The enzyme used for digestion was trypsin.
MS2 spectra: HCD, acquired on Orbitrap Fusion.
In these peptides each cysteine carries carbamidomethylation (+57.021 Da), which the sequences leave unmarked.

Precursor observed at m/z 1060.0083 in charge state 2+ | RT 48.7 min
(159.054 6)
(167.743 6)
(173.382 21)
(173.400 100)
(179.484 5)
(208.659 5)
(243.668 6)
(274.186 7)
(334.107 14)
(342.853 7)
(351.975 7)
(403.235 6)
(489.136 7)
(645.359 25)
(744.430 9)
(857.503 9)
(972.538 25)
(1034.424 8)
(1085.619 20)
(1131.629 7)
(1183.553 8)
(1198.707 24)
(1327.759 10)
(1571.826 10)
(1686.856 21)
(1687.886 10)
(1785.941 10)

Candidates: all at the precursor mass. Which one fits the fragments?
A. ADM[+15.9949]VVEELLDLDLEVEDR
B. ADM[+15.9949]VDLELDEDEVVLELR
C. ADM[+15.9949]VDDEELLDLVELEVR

C (ADM[+15.9949]VDDEELLDLVELEVR).

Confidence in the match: almost certain, 99%
Fragment assignments: {"274.186": "y_2", "403.235": "y_3", "645.359": "y_5", "744.430": "y_6", "857.503": "y_7", "972.538": "y_8", "1085.619": "y_9", "1198.707": "y_10", "1327.759": "y_11", "1571.826": "y_13", "1686.856": "y_14", "1785.941": "y_15", "334.107": "b_3"}